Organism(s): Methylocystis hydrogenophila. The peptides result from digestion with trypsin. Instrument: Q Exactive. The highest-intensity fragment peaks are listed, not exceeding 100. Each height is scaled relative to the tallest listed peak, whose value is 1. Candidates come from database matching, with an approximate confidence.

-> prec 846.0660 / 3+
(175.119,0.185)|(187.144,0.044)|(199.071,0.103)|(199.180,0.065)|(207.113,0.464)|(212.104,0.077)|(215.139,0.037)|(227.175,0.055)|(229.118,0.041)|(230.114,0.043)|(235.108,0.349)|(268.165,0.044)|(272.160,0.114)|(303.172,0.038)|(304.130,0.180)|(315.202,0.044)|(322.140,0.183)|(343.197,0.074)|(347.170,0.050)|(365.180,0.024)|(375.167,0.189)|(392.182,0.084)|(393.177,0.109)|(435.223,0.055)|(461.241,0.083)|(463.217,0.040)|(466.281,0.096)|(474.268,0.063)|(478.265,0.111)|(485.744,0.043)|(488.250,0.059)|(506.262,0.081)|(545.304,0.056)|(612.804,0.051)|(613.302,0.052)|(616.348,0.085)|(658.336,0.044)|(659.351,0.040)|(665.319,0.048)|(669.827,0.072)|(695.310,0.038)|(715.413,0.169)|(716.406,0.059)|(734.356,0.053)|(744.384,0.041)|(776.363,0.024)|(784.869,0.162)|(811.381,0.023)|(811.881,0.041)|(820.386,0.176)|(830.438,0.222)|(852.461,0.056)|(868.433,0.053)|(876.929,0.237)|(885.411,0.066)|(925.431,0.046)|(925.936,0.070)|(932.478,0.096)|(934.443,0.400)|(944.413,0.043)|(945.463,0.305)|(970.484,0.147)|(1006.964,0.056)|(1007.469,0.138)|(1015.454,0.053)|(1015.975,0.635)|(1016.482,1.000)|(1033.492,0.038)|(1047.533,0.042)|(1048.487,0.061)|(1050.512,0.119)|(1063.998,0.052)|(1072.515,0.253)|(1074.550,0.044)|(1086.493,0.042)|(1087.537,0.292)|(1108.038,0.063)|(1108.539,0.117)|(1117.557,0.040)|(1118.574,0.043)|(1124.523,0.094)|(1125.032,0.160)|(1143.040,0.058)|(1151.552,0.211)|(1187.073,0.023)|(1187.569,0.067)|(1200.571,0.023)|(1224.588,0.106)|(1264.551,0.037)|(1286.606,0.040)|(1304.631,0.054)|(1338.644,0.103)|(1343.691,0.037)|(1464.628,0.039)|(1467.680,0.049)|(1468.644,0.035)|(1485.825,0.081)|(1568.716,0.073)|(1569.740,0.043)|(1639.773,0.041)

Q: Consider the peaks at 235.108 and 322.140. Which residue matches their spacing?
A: The two peaks differ by 87.032; this matches serine (S), residue mass 87.032.

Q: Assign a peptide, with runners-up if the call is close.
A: YASALYDLATENHAADDVAAALDR (confidence 0.99)

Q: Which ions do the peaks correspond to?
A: 175.119 [y(1)], 474.268 [y(4)], 545.304 [y(5)], 616.348 [y(6)], 715.413 [y(7)], 830.438 [y(8)], 945.463 [y(9)], 1087.537 [y(11)], 1224.588 [y(12)], 612.804 [y(12)^2], 1338.644 [y(13)], 669.827 [y(13)^2], 1467.680 [y(14)], 1568.716 [y(15)], 784.869 [y(15)^2], 1639.773 [y(16)], 820.386 [y(16)^2], 876.929 [y(17)^2], 934.443 [y(18)^2], 1015.975 [y(19)^2], 1072.515 [y(20)^2], 1108.038 [y(21)^2], 1151.552 [y(22)^2], 1187.073 [y(23)^2], 235.108 [b(2)], 322.140 [b(3)], 393.177 [b(4)], 506.262 [b(5)], 776.363 [y(15)-NH3^2], 811.381 [y(16)-H2O^2], 811.881 [y(16)-NH3^2], 925.431 [y(18)-H2O^2], 925.936 [y(18)-NH3^2], 1006.964 [y(19)-H2O^2], 1007.469 [y(19)-NH3^2], 1063.998 [y(20)-NH3^2], 1143.040 [y(22)-NH3^2], 304.130 [b(3)-H2O], 375.167 [b(4)-H2O], 488.250 [b(5)-H2O], 207.113 [a(2)], 365.180 [a(4)], 478.265 [a(5)], 212.104 [int ASA-H2O], 229.118 [int DL], 230.114 [int ASA], 272.160 [int SAL], 343.197 [int ASAL], 392.182 [int LYD], 435.223 [int SALY], 463.217 [int ALYD], 613.302 [y(12)^2 isotope], 1016.482 [y(19)^2 isotope], 1108.539 [y(21)^2 isotope]

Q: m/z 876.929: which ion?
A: The ion y(17)^2 accounts for m/z 876.929: the last 17 residues (LATENHAADDVAAALDR), charge 2+.

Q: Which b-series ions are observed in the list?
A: b2, b3, b4 and b5.

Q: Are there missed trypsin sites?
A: There are none.

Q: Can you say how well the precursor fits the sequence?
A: Compared with the calculated m/z (846.0699), the error amounts to -4.6 ppm.